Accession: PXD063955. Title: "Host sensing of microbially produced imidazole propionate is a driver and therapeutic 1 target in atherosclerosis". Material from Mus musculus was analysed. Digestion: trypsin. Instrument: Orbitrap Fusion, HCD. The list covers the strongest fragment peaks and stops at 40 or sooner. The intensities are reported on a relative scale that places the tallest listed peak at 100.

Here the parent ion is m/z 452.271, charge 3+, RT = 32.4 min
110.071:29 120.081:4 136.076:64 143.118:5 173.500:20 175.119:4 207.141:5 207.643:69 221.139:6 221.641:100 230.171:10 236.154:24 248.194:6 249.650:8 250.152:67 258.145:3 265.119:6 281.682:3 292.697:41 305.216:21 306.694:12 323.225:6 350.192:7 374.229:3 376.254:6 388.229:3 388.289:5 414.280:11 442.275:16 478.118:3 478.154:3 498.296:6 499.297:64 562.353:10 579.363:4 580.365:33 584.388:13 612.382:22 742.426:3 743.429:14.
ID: [TMTpro]-HMLGVQIPR (0.70)
Marked peaks:
175.119: y1
612.382: y5
306.694: y5(2+)
442.275: b1
221.641: b1(2+)
743.429: b4
414.280: a1
110.071: imm H
305.216: intact tag